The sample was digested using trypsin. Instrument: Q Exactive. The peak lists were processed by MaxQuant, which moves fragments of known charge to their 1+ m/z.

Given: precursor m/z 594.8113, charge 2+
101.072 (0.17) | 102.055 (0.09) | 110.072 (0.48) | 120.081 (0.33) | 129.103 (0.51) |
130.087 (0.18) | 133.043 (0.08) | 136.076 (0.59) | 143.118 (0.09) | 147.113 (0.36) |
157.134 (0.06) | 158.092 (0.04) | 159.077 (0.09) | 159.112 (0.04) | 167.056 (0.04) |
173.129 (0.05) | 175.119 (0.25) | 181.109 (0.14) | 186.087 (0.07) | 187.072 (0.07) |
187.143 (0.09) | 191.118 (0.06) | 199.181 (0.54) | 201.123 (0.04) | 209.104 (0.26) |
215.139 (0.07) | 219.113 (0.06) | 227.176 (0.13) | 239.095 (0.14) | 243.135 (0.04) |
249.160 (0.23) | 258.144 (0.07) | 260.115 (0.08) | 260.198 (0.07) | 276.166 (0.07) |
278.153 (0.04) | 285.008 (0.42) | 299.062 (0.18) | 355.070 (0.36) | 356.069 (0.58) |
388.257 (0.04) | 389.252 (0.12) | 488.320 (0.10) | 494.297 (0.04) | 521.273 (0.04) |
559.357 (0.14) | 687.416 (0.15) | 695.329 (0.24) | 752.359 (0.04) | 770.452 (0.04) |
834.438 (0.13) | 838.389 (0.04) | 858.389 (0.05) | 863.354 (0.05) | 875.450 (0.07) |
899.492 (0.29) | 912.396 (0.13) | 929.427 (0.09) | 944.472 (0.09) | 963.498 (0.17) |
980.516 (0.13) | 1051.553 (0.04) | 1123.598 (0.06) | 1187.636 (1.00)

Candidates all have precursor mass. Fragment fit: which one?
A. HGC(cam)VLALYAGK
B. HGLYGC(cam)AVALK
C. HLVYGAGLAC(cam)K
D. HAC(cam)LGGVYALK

Select D (HAC(cam)LGGVYALK).

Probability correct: 99%
Fragment ions: 147.113 is y1; 260.198 is y2; 494.297 is y4; 980.516 is y9; 1051.553 is y10; 209.104 is b2; 695.329 is b7; 858.389 is b8; 929.427 is b9; 129.103 is y1-H2O; 130.087 is y1-NH3; 963.498 is y9-NH3; 181.109 is a2; 110.072 is imm. H; 133.043 is imm. C(cam); 136.076 is imm. Y